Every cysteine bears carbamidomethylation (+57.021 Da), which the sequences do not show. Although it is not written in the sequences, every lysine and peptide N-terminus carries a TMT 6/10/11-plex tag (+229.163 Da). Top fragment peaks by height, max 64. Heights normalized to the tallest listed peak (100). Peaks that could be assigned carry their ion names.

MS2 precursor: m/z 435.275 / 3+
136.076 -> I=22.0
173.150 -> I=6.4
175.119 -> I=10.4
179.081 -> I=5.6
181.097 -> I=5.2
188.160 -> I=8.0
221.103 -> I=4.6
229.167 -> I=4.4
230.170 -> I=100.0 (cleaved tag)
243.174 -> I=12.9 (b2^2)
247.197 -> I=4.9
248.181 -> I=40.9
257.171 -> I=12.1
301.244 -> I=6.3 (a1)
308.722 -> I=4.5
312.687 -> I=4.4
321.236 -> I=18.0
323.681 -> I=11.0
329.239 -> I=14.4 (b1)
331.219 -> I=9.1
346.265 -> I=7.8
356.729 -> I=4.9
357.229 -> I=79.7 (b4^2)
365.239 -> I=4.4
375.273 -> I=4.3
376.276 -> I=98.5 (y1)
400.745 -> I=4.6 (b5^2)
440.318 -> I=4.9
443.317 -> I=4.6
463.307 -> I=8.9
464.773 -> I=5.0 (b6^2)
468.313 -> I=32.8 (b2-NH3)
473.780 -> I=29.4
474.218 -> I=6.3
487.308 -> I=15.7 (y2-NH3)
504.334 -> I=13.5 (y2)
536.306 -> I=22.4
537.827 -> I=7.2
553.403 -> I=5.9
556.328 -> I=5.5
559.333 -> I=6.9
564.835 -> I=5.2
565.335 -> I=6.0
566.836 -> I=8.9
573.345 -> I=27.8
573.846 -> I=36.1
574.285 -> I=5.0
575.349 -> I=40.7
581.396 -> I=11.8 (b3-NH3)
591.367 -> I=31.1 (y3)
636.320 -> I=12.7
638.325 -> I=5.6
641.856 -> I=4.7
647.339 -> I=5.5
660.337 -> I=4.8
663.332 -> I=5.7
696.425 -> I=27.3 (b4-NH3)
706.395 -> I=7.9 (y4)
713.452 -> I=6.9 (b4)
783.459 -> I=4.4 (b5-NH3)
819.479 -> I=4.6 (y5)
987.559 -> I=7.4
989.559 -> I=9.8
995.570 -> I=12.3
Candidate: VRLDSQK (prob. 99%)
Intensity explained: 49% | Bonds covered: 6 of 6 | Neutral mass: 1302.803 Da

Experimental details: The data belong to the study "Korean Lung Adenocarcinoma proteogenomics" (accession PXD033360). Sample from Homo sapiens. Experimental condition: material: lung tissue; clinical group: never-smoker lung adenocarcinoma without EGFR or ALK alteration; extract: tryptic peptides, high-pH reversed-phase fraction, global proteome; fraction: 12. The digesting enzyme was trypsin. Acquired on Q Exactive with HCD.